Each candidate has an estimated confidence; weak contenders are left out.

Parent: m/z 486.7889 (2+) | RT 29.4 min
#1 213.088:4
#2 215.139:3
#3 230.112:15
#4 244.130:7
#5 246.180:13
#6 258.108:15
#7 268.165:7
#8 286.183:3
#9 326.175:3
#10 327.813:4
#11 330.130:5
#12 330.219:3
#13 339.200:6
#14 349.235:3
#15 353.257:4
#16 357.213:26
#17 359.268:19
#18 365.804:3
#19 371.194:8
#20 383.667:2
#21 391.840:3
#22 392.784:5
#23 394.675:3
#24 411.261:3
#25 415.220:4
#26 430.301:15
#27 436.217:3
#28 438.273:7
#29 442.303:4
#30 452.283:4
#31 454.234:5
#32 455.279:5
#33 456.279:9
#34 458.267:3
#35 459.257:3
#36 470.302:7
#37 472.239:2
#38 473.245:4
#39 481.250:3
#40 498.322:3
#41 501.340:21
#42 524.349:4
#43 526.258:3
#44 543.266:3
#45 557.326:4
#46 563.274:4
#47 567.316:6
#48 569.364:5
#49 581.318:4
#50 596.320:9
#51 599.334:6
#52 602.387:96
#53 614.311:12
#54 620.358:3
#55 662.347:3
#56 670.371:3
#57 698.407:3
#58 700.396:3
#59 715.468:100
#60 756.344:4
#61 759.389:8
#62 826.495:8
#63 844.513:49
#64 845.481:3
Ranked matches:
  (cam)-AEITAALVK [85%]
  another sequence or form [15%]
Modifications: carbamidomethylation on the N-terminus
Formula: C43H77N11O14
Monoisotopic mass: 971.5651 Da
Error: -2.0 ppm
Matched intensity: 69%
Cleavages seen: 7 of 8
Precursor neutral mass: 971.563 Da
Stretches of unproven order: V8-K9
Peak labels: 215.14 (internal-IT), 230.11 (a2), 244.13 (internal-TAA), 246.18 (y2), 258.11 (b2), 349.24 (y7-H2O 2+), 357.21 (internal-ITAA), 359.27 (y3), 371.19 (b3), 415.22 (internal-EITA), 430.30 (y4), 454.23 (b4-H2O), 472.24 (b4), 501.34 (y5), 602.39 (y6), 614.31 (b6), 715.47 (y7), 826.50 (y8-H2O), 844.51 (y8)

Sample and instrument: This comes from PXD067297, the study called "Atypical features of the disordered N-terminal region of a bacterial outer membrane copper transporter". Sample from Caulobacter vibrioides NA1000. The sample: strain: NA1000; medium: PYE. Protease: trypsin. Run on timsTOF Pro.